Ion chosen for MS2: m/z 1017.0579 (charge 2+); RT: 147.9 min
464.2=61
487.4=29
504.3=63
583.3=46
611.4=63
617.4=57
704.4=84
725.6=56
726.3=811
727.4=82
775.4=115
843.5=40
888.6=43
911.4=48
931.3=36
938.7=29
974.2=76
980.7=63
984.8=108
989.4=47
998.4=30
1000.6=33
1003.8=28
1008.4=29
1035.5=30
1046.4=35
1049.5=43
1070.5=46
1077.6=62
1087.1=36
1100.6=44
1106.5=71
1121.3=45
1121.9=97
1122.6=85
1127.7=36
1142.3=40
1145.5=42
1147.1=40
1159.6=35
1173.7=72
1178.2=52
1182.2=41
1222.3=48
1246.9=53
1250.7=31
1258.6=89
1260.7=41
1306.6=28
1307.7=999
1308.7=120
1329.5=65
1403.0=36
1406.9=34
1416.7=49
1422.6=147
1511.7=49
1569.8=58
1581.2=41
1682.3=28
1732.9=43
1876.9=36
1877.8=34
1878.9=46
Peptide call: (+229.16)-AYFN(+0.98)GQSFIASIQK(+229.16)
Estimated probability: 95%
PTMs: a TMT 6/10/11-plex tag on the N-terminus, deamidation on N4 and a TMT 6/10/11-plex tag on K14 | Precursor mass error: -1.1 ppm | From protein: Laminin subunit alpha-4 (LAMA4, Q16363) | Location: 1237-1250 | Order not shown by the fragments: Q13-K14
Fragment annotation: y10+ = 1307.7, b4+ = 726.3, y11+ = 1422.6, y10+ M+1 = 1308.7, y5+ = 775.4, b9+ = 1258.6, y8+ = 1122.6, y4+ = 704.4, b4+ M+1 = 727.4, b10+ = 1329.5, y2+ = 504.3, b3+ = 611.4, b2+ = 464.2, y12+ = 1569.8, y3+ = 617.4, b12-H2O+ = 1511.7, b11+ = 1416.7, b6+ = 911.4, a3+ = 583.3, y6+ = 888.6, y13+ = 1732.9, b8+ = 1145.5, y9+ = 1250.7, b7+ = 998.4

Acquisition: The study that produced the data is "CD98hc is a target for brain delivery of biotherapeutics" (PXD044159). The sample derives from Homo sapiens. The protease used was trypsin. Fragmentation: CID; instrument: Orbitrap Fusion. The fragment scans are low resolution (about ±0.5 m/z).